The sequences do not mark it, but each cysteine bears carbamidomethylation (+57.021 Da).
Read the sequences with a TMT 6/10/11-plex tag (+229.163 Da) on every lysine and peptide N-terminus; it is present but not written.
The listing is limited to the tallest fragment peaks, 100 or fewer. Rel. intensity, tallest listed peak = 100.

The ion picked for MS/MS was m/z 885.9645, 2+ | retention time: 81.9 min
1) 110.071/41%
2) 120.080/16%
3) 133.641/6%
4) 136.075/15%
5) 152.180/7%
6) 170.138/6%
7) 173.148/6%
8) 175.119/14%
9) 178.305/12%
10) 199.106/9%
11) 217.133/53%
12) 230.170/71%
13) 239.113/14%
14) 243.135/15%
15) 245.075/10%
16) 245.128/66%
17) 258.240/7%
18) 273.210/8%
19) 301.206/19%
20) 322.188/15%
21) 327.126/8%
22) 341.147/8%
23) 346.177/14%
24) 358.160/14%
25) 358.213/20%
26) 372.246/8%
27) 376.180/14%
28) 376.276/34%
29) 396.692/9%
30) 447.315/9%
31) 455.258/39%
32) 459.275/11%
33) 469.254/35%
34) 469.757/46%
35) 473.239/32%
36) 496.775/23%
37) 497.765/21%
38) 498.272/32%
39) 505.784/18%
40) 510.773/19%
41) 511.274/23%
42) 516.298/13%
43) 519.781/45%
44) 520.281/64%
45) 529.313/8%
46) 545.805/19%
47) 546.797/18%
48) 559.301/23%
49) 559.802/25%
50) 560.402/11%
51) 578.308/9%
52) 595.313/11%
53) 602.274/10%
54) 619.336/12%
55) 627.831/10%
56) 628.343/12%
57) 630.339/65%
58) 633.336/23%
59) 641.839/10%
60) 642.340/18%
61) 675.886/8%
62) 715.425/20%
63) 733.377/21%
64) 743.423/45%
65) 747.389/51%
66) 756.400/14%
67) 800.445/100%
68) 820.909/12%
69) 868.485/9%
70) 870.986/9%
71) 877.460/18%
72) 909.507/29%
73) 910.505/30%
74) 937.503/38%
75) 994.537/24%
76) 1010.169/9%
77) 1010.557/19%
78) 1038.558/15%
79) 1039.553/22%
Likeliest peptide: AASGNLGHTPFLDEL (99%)
Monoisotopic mass: 1769.9151 Da
Cleavages seen: 10 of 14
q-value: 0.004
Observed mass: 1769.914 Da
Peak assignments:
imm H: 110.071
imm F: 120.080
internal TP: 199.106
internal PF-CO: 217.133
intact tag: 230.170
internal HT: 239.113
y2-H2O: 243.135
internal DE: 245.075
internal PF: 245.128
a1: 273.210
b1: 301.206
internal TPF: 346.177
y3-H2O: 358.160
internal PFL: 358.213
b2: 372.246
b3: 459.275
b8(2+): 469.254
internal PFLD: 473.239
b9-H2O(2+): 510.773
b9-H2O(2+) iso1: 511.274
b4: 516.298
b9(2+): 519.781
b10-H2O(2+): 559.301
b10-H2O(2+) iso1: 559.802
b5: 630.339
b11(2+): 641.839
a6: 715.425
y6: 733.377
b6: 743.423
b13-NH3(2+): 747.389
b7: 800.445
prec-NH3(2+): 877.460
a8: 909.507
a8 iso1: 910.505
b8: 937.503
a9: 1010.557
b9: 1038.558

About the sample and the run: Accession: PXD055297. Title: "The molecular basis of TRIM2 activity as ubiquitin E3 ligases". Organisms in this study: Homo sapiens and Mus musculus. The study identifies ubiquitination substrates of the E3 ligase TRIM2 with ubiquitin-specific proximity labelling and TMT proteomics in transfected HEK293-T cells, maps TMEM106B ubiquitination sites and interactors, and profiles the full proteome of wild type versus TRIM2/TRIM3 double knockout mouse stem cell-derived neurons. Conditions of this sample: method: TMT isobaric labelling, high pH reversed-phase fractionation, nanoLC-MS/MS DDA; fraction: fraction 10. Enzyme: trypsin. The data were collected using HCD fragmentation.